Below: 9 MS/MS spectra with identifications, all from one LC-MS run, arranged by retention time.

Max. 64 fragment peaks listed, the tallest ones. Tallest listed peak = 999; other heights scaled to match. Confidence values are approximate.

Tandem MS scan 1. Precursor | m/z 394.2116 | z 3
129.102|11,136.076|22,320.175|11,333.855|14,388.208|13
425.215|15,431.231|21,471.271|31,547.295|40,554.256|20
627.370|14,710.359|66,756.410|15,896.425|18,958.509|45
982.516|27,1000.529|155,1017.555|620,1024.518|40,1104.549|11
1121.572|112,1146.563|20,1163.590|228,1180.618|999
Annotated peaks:
425.215	y_3
554.256	y_4
710.359	y_5
896.425	y_7
1024.518	y_8
471.271	b_4
627.370	b_5
756.410	b_6
982.516	b_8-NH3
388.208	precursor-H2O³⁺
1180.618	precursor
136.076	Y immonium
Peptide candidates:
1. RKADRESRY, 90%
PTMs: none; Cleavages seen: 5 of 8; Observed mass: 1179.613 Da; Order taken from the database: A3-D4, S7-Y9

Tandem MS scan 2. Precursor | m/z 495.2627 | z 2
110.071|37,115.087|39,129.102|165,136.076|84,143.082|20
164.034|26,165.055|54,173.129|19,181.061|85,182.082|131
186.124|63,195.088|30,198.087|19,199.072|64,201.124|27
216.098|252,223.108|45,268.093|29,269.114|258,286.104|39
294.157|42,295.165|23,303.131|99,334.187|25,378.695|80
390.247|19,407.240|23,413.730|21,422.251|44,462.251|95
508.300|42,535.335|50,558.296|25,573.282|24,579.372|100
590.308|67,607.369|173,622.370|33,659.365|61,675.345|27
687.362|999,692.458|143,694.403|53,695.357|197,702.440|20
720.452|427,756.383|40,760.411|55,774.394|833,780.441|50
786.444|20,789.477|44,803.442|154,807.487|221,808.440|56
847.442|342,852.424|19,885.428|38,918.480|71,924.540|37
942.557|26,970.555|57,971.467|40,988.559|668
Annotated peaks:
182.082	y_1
295.165	y_2
659.365	y_5
760.411	y_6
847.442	y_7
918.480	y_8
143.082	b_2
558.296	b_6
695.357	b_7
808.440	b_8
115.087	a_2
110.071	H immonium
136.076	Y immonium
Peptide candidates:
1. AASTARHLY, 99%
PTMs: none; Cleavages seen: 7 of 8; Observed mass: 988.511 Da; Order taken from the database: A5-R6
Probably mixed in: GKKGHVLSY/2 at m/z 494.78, with b_2 186.124, y_2 269.114, b_5 508.300, b_6 607.369, y_6 675.345, b_7 720.452, y_7 803.442, b_8 807.487

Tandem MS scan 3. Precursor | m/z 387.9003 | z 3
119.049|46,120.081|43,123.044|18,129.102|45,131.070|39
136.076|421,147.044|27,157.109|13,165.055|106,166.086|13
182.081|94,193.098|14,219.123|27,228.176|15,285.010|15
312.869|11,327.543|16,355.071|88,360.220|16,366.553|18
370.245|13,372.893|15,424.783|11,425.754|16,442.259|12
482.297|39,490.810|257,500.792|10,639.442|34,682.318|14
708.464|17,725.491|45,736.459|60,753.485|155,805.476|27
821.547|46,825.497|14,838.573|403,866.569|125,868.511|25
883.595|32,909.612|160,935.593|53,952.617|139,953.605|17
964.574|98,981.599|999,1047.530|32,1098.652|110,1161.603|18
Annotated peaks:
182.081	y_1
639.442	b_5
753.485	b_6
866.569	b_7
490.810	b_8²⁺
736.459	b_6-NH3
424.783	b_7-H2O²⁺
482.297	b_8-NH3²⁺
725.491	a_6
838.573	a_7
136.076	Y immonium
Peptide candidates:
1. RKVVRNLNY, 99%
PTMs: none; Cleavages seen: 4 of 8; Observed mass: 1160.679 Da; Order taken from the database: R1-R5

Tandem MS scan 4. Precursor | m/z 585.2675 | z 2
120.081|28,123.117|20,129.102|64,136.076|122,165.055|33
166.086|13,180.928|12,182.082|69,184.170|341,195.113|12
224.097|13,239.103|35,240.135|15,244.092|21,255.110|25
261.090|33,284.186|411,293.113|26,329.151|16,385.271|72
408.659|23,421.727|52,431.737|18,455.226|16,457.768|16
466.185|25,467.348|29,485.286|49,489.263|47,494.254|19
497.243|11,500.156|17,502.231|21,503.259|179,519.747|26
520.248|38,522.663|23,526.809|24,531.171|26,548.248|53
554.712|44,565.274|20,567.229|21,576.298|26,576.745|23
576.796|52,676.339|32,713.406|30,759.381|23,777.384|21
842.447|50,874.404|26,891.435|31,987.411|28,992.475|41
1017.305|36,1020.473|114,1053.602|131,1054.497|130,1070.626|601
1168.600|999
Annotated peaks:
1054.497	y_8
548.248	b_4
676.339	b_5
777.384	b_6
891.435	b_7
1020.473	b_8
261.090	y_2-H2O
255.110	b_2-NH3
759.381	b_6-H2O
874.404	b_7-NH3
502.231	b_8-NH3²⁺
520.248	a_4
992.475	a_8
576.745	precursor-NH3²⁺
120.081	F immonium
Peptide candidates:
1. DRFEKTNEM, 90%
PTMs: none; Cleavages seen: 6 of 8; Observed mass: 1168.520 Da; Order taken from the database: R2-E4

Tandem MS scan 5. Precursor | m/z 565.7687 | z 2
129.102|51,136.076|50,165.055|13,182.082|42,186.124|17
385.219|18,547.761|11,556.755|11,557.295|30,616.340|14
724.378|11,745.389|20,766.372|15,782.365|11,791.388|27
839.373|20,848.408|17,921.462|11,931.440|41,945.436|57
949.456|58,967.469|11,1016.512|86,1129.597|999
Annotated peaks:
182.082	y_1
839.373	y_7
967.469	y_8
791.388	b_6
848.408	b_7
949.456	b_8
931.440	b_8-H2O
921.462	a_8
136.076	Y immonium
Peptide candidates:
1. YKRPMDGTY, 99%
PTMs: none; Cleavages seen: 5 of 8; Observed mass: 1129.523 Da; Order taken from the database: R3-D6

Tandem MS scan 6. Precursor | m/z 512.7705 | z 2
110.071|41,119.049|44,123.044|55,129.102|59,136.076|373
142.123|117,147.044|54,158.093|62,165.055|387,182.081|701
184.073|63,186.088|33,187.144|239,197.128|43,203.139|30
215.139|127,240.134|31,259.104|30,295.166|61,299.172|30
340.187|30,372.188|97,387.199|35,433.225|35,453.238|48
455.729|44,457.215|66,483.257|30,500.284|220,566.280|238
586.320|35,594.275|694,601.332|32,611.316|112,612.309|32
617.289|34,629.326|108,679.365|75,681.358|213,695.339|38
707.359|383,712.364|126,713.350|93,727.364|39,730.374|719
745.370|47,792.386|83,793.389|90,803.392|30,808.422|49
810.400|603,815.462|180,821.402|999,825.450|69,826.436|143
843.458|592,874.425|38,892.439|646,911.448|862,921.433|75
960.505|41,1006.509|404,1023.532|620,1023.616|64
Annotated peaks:
182.081	y_1
295.166	y_2
681.358	y_6
810.400	y_7
911.448	y_8
215.139	b_2
586.320	b_5
730.374	b_7
843.458	b_8
792.386	y_7-H2O
197.128	b_2-H2O
712.364	b_7-H2O
713.350	b_7-NH3
825.450	b_8-H2O
826.436	b_8-NH3
187.144	a_2
815.462	a_8
259.104	int. NSG
372.188	int. EKN
387.199	int. KNSG
136.076	Y immonium
Peptide candidates:
1. ITEKNSGLY, 99%
PTMs: none; Cleavages seen: 6 of 8; Observed mass: 1023.526 Da; Order taken from the database: K4-N5, S6-G7

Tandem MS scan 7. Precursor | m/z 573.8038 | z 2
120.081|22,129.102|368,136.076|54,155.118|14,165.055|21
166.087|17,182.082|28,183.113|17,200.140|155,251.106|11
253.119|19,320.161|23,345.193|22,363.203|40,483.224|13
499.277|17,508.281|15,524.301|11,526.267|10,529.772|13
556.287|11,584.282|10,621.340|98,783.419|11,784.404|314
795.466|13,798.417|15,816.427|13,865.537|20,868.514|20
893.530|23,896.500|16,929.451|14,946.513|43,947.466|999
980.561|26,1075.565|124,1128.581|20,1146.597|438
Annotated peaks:
251.106	y_2
621.340	y_5
784.404	y_6
947.466	y_7
1075.565	y_8
200.140	b_2
363.203	b_3
526.267	b_4
783.419	b_6
896.500	b_7
499.277	b_8²⁺
929.451	y_7-H2O
529.772	y_8-NH3²⁺
183.113	b_2-NH3
345.193	b_3-H2O
1146.597	precursor
584.282	int. YYTR
136.076	Y immonium
Peptide candidates:
1. AKYYTRITM, 99%
PTMs: none; Cleavages seen: 7 of 8; Observed mass: 1145.593 Da; Order taken from the database: T5-R6

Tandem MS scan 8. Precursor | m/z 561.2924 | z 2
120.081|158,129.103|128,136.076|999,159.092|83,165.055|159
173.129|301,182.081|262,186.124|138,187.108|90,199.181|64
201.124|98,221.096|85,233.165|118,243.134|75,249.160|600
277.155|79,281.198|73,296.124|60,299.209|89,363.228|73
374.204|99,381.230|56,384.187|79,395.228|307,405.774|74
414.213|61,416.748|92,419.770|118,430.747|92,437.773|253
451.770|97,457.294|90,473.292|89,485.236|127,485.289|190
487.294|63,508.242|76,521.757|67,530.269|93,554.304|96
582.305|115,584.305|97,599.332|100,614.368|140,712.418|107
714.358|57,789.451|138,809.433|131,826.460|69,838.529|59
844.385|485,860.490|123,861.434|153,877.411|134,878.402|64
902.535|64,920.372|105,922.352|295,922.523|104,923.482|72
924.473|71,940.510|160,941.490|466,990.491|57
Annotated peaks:
182.081	y_1
296.124	y_2
186.124	b_2
299.209	b_3
485.289	b_4
599.332	b_5
712.418	b_6
826.460	b_7
940.510	b_8
281.198	b_3-H2O
582.305	b_5-NH3
809.433	b_7-NH3
923.482	b_8-NH3
457.294	a_4
414.213	int. LWN
136.076	Y immonium
159.092	W immonium
Peptide candidates:
1. GKLWNLNNY, 99%
PTMs: none; Cleavages seen: 7 of 8; Observed mass: 1120.570 Da; Order taken from the database: G1-K2
Probably mixed in: YLMEVTHDL/2 at m/z 560.77, with b_2 277.155, y_3 384.187, y_4 485.236, y_5 584.305, y_7 844.385

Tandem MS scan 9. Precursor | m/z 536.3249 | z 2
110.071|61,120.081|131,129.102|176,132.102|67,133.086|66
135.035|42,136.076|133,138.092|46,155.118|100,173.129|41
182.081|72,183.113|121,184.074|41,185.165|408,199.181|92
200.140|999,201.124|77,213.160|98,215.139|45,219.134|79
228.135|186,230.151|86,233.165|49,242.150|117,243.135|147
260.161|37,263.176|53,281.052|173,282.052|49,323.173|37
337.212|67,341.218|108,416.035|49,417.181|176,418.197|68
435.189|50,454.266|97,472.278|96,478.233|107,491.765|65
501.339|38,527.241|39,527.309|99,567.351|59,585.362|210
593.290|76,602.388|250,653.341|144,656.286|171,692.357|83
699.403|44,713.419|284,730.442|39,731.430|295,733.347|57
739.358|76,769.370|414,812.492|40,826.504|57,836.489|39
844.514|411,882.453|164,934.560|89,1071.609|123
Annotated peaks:
132.102	y_1
260.161	y_2
501.339	y_4
602.388	y_5
731.430	y_6
844.514	y_7
228.135	b_2
341.218	b_3
699.403	b_6
812.492	b_7
242.150	y_2-H2O
243.135	y_2-NH3
585.362	y_5-NH3
713.419	y_6-H2O
826.504	y_7-H2O
200.140	a_2
230.151	int. TK
472.278	int. LETK
Peptide candidates:
1. NLLETKLQL, 99%
PTMs: none; Cleavages seen: 7 of 8; Observed mass: 1070.635 Da; Order taken from the database: N1-L2

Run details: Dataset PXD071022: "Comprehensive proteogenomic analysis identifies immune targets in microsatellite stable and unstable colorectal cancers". Organism: Homo sapiens. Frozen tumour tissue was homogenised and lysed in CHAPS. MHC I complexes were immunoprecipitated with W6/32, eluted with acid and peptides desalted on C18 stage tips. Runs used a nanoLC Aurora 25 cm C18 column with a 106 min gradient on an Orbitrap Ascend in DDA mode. Conditions of this sample: material: primary tumor tissue (colon); clinical group: colorectal adenocarcinoma; extract: HLA class I peptides (W6/32 immunoprecipitation). Enzyme field: none; sample not digested. MS instrument: Orbitrap Ascend.